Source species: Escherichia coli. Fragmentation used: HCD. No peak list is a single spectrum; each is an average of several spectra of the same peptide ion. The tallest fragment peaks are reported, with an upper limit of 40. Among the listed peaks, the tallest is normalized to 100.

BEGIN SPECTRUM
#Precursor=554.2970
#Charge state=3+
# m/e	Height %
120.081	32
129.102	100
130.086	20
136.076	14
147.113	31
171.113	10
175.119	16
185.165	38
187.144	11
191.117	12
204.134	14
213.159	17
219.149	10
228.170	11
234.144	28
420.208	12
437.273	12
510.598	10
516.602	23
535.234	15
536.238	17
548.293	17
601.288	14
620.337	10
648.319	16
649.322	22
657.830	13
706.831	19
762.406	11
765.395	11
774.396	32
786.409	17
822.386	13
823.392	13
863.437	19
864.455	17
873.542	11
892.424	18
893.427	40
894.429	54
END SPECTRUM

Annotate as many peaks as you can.
| m/z | ion |
|---|---|
| 147.113 | y1+ |
| 234.144 | y2+ |
| 873.542 | y8+ |
| 437.273 | y8++ |
| 620.337 | y12++ |
| 774.396 | y16++ |
| 516.602 | y16+++ |
| 171.113 | b2+ |
| 601.288 | b13++ |
| 657.830 | b14++ |
| 129.102 | y1-H2O+ |
| 130.086 | y1-NH3+ |
| 765.395 | y16-H2O++ |
| 649.322 | b14-NH3++ |
| 548.293 | p-H2O+++ |

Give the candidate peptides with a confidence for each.
LGGGHGGHN[+0.9840]GLKDIISK [0.99]